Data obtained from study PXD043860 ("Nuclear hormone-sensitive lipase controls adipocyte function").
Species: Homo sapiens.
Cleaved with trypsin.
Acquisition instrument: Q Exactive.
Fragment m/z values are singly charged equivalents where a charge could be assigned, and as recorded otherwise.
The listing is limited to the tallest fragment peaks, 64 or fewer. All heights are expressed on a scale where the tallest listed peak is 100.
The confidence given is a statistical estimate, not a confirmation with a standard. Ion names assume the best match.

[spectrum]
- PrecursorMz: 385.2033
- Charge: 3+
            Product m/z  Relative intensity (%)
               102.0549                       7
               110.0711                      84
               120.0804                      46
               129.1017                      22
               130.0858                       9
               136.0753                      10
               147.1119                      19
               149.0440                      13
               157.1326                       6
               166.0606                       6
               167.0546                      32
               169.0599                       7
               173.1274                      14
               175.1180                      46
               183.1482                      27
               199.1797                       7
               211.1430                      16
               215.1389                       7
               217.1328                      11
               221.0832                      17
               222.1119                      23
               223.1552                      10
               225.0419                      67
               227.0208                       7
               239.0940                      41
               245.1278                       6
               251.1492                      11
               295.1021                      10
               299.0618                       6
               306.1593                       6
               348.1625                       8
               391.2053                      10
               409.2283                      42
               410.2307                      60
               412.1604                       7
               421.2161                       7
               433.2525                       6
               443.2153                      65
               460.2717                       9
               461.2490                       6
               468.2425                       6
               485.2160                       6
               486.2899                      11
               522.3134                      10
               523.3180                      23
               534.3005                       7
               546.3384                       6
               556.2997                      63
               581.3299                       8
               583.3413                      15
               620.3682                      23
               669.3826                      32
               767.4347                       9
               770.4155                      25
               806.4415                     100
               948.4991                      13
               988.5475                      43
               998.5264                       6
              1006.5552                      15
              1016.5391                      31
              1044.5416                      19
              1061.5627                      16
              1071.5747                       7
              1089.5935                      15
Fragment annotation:
m/z 175.1180: y1 +R
m/z 306.1593: y2 +M
m/z 443.2153: y3 +H
m/z 222.1119: y3++
m/z 556.2997: y4 +I
m/z 669.3826: y5 +L
m/z 806.4415: y6 +H
m/z 1006.5552: y8 +SI
m/z 485.2160: b4
m/z 988.5475: y8-H2O
m/z 421.2161: b4-CH4SO
m/z 534.3005: b5-CH4SO
m/z 110.0711: imm. H
Putative IDs:
  M[Oxidation]SIHLIHMR [99%]
Calculated monoisotopic mass: 1152.5896 Da
Precursor mass error: -1.3 ppm
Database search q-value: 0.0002
Order not fixed by the main ion series: S2-I3